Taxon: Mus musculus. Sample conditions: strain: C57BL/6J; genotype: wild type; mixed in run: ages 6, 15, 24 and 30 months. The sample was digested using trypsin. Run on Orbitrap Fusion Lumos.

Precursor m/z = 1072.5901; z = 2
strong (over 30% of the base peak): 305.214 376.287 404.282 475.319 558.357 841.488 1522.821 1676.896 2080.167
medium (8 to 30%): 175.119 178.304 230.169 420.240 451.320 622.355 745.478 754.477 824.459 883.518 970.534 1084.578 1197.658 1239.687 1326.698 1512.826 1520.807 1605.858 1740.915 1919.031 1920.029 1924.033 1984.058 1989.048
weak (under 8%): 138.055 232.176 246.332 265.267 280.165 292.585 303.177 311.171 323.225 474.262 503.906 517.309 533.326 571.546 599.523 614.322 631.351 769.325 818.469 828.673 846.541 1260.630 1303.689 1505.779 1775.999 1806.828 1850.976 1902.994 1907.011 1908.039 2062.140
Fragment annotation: 175.119 [y1] | 303.177 [y2] | 305.214 [intact tag] | 376.287 [a1] | 404.282 [b1] | 475.319 [b2] | 517.309 [y4] | 558.357 [b3-64] | 614.322 [y5-17] | 622.355 [b3] | 631.351 [y5] | 754.477 [b5-64] | 818.469 [b5] | 824.459 [y7-17] | 841.488 [y7] | 883.518 [b6-64] | 970.534 [y8] | 1084.578 [y9] | 1197.658 [y10] | 1239.687 [b9-64] | 1303.689 [b9] | 1326.698 [y11] | 1522.821 [y13] | 1605.858 [y14-64] | 1676.896 [y15-64]
Proposed peptide: (+304.21)-VAM(+15.99)PVELNEPLNTLQR [secure, 99%]
Modifications: a TMTpro tag on the N-terminus and oxidation on M3; Molecular formula: C87[13C]7H159N23[15N]2O29S; Calculated monoisotopic mass: 2143.1632 Da; Bond coverage: 12 of 15; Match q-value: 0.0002